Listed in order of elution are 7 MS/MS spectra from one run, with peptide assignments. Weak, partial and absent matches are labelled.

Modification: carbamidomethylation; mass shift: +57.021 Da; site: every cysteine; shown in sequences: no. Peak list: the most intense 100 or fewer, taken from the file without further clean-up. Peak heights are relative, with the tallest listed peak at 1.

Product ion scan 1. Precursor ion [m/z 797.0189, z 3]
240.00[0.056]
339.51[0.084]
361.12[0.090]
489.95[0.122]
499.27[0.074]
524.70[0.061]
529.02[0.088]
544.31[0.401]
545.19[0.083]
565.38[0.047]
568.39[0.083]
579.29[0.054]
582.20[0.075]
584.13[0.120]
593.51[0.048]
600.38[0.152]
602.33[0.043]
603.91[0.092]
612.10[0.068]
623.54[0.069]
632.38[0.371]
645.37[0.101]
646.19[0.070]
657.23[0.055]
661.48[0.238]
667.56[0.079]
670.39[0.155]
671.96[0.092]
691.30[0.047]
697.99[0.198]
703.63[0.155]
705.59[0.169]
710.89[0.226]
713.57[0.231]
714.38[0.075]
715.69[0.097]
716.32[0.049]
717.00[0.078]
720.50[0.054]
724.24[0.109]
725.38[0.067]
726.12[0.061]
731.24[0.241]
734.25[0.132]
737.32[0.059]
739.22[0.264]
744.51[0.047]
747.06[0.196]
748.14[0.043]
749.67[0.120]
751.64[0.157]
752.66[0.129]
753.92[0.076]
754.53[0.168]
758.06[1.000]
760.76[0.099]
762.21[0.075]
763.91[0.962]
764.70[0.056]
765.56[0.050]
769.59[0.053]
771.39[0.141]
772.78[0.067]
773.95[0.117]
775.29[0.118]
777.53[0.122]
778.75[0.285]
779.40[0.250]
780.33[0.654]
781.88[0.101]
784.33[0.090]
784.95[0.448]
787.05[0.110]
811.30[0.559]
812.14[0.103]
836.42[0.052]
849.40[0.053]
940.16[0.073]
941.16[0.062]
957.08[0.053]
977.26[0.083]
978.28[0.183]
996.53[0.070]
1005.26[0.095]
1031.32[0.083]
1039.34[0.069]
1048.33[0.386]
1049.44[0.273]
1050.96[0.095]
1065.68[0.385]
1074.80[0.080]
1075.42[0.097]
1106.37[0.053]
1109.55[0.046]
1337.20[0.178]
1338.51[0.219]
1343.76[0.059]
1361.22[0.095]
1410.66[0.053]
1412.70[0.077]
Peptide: no peptide assigned

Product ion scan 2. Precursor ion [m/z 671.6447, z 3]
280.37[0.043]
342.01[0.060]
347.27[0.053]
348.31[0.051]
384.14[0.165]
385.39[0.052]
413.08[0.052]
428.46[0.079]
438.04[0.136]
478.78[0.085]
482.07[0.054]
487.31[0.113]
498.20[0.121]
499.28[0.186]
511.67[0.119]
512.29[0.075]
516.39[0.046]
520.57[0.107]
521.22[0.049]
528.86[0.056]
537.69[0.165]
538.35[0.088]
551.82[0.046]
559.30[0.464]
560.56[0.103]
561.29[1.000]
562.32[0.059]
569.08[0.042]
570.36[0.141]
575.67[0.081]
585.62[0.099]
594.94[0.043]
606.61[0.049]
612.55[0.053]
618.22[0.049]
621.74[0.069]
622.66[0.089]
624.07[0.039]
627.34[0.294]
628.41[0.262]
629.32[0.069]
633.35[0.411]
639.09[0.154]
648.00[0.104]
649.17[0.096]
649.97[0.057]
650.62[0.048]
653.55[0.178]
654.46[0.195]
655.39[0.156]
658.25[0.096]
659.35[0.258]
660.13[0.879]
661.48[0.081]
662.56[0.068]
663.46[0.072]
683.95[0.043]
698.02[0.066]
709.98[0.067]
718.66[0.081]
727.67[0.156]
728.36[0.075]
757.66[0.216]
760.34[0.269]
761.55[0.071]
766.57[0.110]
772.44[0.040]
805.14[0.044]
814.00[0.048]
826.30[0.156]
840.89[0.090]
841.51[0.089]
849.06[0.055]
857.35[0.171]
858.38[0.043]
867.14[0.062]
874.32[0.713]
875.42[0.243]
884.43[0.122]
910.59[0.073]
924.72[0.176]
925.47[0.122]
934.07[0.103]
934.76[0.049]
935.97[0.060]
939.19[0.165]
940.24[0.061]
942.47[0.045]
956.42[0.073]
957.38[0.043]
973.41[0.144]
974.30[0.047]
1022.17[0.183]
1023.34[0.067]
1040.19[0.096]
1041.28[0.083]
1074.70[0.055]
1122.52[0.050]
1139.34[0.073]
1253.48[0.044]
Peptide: S(+79.97)NSLSEQLTVNSNPDTVK - low, 45% / SNSLS(+79.97)EQLTVNSNPDTVK - very low, 30% / SNS(+79.97)LSEQLTVNSNPDTVK - very low, 20%
The peaks do not settle the modification site.
Explained peaks, taking the likeliest candidate:
y3: 347.27
y5: 559.30
y7: 760.34
y8: 874.32
y9: 973.41
y9²⁺: 487.31
y10²⁺: 537.69
y12²⁺: 658.25
y14²⁺: 766.57
b4: 482.07
b5: 569.08
b7: 826.30
b8: 939.19
b9²⁺: 520.57
b10²⁺: 570.36
b11: 1253.48
b11²⁺: 627.34
b16²⁺: 884.43
b17²⁺: 934.07
y9-NH3: 956.42
b4-H3PO4: 384.14
b7-H3PO4: 728.36
b9-H3PO4: 942.47
b9-H2O²⁺: 511.67
b10-H2O²⁺: 561.29
b12-H3PO4²⁺: 621.74
b13²⁺ or b14-H3PO4²⁺: 727.67
y8-NH3 or y16-H2O²⁺: 857.35
p-H3PO4³⁺: 639.09
y8 13C: 875.42
b8 13C: 940.24
y9-NH3 13C: 957.38
y9 13C: 974.30

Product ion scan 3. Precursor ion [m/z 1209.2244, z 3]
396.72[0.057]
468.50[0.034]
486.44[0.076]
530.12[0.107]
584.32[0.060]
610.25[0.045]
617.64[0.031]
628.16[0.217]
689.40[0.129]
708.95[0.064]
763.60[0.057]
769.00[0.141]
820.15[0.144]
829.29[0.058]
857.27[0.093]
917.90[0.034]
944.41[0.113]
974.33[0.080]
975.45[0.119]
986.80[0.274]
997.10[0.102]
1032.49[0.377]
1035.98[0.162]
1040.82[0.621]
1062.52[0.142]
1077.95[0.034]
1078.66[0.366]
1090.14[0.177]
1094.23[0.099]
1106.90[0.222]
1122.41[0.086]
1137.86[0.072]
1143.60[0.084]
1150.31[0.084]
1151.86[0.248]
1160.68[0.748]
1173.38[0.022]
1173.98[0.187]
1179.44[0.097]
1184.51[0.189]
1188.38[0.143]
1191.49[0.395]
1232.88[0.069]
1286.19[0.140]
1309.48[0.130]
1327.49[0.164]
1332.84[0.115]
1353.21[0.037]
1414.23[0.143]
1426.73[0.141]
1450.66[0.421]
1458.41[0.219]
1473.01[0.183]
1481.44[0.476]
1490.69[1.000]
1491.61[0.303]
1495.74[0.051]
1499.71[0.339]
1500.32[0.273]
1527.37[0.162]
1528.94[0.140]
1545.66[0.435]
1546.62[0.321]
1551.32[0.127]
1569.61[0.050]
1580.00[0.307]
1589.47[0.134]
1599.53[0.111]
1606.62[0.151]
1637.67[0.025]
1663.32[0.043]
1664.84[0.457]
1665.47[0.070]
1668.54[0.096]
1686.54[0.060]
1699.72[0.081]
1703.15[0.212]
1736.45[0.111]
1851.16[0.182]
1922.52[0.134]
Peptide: VLSQTVPSSGTNGVSMPADCTGPATS(+79.97)VSPENLTQR - low, 60% / VLSQTVPSSGTNGVSMPADCTGPAT(+79.97)SVSPENLTQR - very low, 15% / VLSQTVPSSGTNGVSMPADCTGPATSVS(+79.97)PENLTQR - very low, 10%
The peaks do not settle the modification site.
Explained peaks, taking the likeliest candidate:
y8: 944.41
y14²⁺: 769.00
y15: 1637.67
y19²⁺: 1040.82
y20²⁺: 1106.90
y21²⁺: 1150.31
y29²⁺: 1499.71
y31²⁺: 1599.53
b6: 628.16
b14: 1327.49
b16: 1545.66
b23²⁺: 1122.41
y16-H3PO4: 1699.72
y29-H2O²⁺: 1490.69
b6-H2O: 610.25
b27-H2O²⁺: 1332.84
a12: 1143.60
y7 or b18²⁺: 857.27
y29-H3PO4²⁺ or y28²⁺: 1450.66
b16 13C: 1546.62

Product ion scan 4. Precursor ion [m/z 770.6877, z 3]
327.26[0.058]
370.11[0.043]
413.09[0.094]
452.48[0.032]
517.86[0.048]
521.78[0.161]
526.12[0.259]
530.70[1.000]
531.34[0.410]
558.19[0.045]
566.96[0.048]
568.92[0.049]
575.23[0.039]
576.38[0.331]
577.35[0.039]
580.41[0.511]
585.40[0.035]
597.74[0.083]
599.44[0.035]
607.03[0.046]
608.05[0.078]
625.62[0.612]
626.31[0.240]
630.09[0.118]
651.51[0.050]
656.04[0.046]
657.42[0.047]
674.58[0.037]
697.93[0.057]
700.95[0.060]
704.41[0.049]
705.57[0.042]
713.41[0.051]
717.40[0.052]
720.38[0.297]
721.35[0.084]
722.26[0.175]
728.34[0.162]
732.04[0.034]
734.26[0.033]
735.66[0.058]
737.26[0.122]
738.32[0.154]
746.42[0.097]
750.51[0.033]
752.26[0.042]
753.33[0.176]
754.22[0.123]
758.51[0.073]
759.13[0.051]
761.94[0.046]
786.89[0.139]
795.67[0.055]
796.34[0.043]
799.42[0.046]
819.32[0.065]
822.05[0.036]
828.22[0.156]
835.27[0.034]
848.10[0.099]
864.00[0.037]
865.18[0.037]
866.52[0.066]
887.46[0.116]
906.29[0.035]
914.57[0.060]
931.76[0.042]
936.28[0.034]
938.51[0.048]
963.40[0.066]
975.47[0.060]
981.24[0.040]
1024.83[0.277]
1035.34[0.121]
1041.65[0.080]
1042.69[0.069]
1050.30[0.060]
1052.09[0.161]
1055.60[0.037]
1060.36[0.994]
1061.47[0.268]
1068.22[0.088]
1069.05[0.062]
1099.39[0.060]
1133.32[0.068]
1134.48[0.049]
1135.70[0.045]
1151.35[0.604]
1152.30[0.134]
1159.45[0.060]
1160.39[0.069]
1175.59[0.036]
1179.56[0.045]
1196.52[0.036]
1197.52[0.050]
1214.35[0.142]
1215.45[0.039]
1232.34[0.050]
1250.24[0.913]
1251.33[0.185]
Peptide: SISS(+79.97)SNPDLAVVPGSVDDEVSR - very low, 30% / SIS(+79.97)SSNPDLAVVPGSVDDEVSR - very low, 25% / S(+79.97)ISSSNPDLAVVPGSVDDEVSR - very low, 20% / SISSS(+79.97)NPDLAVVPGSVDDEVSR - very low, 20%
The peaks do not settle the modification site.
Explained peaks, taking the likeliest candidate:
y6: 720.38
y8: 906.29
y10: 1060.36
y10²⁺: 530.70
y11: 1159.45
y11²⁺: 580.41
y12²⁺: 630.09
y14²⁺: 722.26
y16²⁺: 828.22
b6: 656.04
b7: 753.33
b9: 981.24
b10: 1052.09
b11: 1151.35
b11²⁺: 576.38
b12: 1250.24
b12²⁺: 625.62
b15²⁺: 746.42
b20²⁺: 1024.83
b21²⁺: 1068.22
b6-H3PO4: 558.19
b10-NH3: 1035.34
b15-H2O²⁺: 737.26
b16-H2O²⁺: 786.89
p-H3PO4³⁺: 738.32
y6 13C: 721.35
y10 13C: 1061.47
b11 13C: 1152.30
b12 13C: 1251.33

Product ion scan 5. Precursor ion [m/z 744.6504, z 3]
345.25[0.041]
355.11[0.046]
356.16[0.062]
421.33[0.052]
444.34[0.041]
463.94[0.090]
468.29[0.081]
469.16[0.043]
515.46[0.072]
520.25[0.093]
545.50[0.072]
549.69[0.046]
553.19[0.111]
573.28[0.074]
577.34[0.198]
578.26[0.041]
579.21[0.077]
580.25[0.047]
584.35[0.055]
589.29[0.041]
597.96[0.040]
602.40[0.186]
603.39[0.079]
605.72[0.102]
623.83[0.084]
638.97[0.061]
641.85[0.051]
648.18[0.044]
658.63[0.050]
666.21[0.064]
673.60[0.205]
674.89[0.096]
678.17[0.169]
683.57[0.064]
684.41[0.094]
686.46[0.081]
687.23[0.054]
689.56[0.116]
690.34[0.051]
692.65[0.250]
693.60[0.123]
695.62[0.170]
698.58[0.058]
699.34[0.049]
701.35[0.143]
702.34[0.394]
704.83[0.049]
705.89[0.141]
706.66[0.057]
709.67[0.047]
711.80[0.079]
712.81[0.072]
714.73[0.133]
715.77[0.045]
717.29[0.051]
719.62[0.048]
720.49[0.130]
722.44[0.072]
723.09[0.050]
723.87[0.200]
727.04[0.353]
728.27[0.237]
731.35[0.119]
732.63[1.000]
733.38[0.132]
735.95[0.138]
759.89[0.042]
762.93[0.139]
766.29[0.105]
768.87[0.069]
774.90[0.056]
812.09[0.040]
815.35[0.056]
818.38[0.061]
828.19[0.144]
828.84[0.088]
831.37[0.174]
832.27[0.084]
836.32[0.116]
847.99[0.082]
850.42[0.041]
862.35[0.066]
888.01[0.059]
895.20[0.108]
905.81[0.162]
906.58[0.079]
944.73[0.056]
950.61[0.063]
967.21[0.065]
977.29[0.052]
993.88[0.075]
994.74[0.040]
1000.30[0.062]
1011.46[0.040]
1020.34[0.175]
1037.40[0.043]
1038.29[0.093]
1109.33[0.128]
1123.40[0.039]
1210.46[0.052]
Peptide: SQSGILDGEAAT(+79.97)WSATGEESR - low, 40% / SQS(+79.97)GILDGEAATWSATGEESR - very low, 30% / S(+79.97)QSGILDGEAATWSATGEESR - very low, 20%
The peaks do not settle the modification site.
Explained peaks, taking the likeliest candidate:
y4: 520.25
y5: 577.34
y6: 678.17
y8: 836.32
y10²⁺: 602.40
y12²⁺: 673.60
y14²⁺: 766.29
b7: 701.35
b12: 1210.46
b12²⁺: 605.72
b16²⁺: 828.84
y7-H2O: 731.35
y8-H2O: 818.38
y16-H3PO4²⁺: 831.37
b7-NH3: 684.41
b17-H2O²⁺: 847.99
y5 13C: 578.26

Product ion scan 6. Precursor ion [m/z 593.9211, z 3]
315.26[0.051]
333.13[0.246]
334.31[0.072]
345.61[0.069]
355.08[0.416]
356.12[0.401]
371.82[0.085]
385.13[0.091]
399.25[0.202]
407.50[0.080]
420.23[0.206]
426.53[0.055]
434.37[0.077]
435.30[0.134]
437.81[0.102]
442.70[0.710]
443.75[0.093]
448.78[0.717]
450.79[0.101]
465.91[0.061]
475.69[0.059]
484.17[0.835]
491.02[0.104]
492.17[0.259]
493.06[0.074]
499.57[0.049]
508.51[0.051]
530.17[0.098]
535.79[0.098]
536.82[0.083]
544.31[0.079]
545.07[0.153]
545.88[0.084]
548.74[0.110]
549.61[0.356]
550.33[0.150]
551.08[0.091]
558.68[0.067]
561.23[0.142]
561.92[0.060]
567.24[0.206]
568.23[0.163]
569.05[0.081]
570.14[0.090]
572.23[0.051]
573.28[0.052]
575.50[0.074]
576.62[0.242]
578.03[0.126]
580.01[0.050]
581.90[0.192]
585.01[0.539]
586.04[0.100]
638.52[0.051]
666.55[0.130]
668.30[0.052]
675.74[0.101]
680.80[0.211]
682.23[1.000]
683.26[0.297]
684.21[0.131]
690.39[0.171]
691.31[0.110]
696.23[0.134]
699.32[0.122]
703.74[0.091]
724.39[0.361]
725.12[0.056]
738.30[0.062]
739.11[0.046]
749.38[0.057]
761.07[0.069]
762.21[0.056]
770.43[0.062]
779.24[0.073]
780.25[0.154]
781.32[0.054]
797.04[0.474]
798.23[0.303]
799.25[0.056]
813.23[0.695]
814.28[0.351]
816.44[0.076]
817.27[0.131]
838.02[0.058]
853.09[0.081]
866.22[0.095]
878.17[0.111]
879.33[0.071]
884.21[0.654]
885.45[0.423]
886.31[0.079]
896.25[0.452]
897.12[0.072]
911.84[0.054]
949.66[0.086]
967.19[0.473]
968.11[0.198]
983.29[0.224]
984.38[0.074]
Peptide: S(+79.97)VSENSLVAMDFSGEK - low, 55% / SVS(+79.97)ENSLVAMDFSGEK - low, 40%
The peaks do not settle the modification site.
Explained peaks, taking the likeliest candidate:
y3: 333.13
y4: 420.23
y5: 567.24
y6: 682.23
y7: 813.23
y8: 884.21
y8²⁺: 442.70
y9: 983.29
y9²⁺: 492.17
y10²⁺: 548.74
b7: 797.04
b8: 896.25
b8²⁺: 448.78
b9: 967.19
b9²⁺: 484.17
b10²⁺: 549.61
b12²⁺: 680.80
b13²⁺: 724.39
b15²⁺: 817.27
b4-H3PO4: 385.13
b5-NH3: 580.01
b7-H3PO4: 699.32
b7-H2O: 779.24
b9-H3PO4²⁺: 435.30
b14-H3PO4²⁺: 703.74
p-H3PO4³⁺: 561.23
y6 13C: 683.26
b7 13C: 798.23
y7 13C: 814.28
b8 13C: 897.12
b9 13C: 968.11
y9 13C: 984.38

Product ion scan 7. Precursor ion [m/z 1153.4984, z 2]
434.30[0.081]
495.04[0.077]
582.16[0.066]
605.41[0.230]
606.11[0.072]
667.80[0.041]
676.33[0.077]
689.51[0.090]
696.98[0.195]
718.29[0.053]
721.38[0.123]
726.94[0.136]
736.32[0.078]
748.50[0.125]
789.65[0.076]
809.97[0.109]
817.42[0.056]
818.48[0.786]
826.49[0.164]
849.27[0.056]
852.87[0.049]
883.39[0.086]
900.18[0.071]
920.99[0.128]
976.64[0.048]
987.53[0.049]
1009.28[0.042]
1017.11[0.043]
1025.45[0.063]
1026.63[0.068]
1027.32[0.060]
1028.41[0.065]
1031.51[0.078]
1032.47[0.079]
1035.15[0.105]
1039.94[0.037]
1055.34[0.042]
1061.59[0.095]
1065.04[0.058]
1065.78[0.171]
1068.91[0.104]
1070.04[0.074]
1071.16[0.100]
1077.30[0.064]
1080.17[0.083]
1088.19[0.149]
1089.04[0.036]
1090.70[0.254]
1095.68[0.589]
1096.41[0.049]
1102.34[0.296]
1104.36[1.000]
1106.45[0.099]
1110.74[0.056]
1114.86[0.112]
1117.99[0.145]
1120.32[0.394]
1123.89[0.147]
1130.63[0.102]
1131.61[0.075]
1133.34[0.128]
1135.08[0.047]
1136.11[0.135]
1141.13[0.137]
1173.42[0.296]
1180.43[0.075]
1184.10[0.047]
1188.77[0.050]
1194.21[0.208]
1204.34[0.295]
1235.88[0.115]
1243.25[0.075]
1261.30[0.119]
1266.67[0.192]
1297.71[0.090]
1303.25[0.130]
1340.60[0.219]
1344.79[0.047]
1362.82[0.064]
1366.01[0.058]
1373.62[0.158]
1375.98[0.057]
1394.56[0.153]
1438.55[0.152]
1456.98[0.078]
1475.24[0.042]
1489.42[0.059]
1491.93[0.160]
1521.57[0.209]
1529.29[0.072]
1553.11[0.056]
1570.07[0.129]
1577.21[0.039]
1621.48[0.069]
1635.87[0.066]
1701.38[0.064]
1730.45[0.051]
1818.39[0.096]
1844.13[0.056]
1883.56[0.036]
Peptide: (-17.03)-QMNM(+15.99)S(+79.97)PPPGNAGPVIMSLEEK - medium, 75% / (-17.03)-QM(+15.99)NMS(+79.97)PPPGNAGPVIMSLEEK - very low, 25%
The peaks do not settle the modification site.
Explained peaks, taking the likeliest candidate:
y5: 605.41
y6: 736.32
y7: 849.27
y10: 1102.34
y11: 1173.42
y14²⁺: 721.38
y16: 1635.87
y16²⁺: 818.48
y19²⁺: 1032.47
b10: 1133.34
b11: 1204.34
b12: 1261.30
b16: 1701.38
y6-H2O: 718.29
y9-NH3: 1028.41
y15-NH3: 1521.57
y17-H3PO4²⁺: 852.87
b10-H3PO4: 1035.15
b11-H3PO4: 1106.45
b12-H2O: 1243.25
b18-H2O: 1883.56
p-H3PO4²⁺: 1104.36

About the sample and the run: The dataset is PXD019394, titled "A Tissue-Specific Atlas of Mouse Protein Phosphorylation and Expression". Taxonomy: Mus musculus. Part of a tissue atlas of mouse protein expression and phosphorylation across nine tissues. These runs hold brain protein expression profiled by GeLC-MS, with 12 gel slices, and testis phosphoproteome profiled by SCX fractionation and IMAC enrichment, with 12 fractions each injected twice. Digestion was done with trypsin. The instrument was LTQ Orbitrap, and the fragmentation method was CID. Fragments were measured at unit resolution, so match them within 0.5 m/z.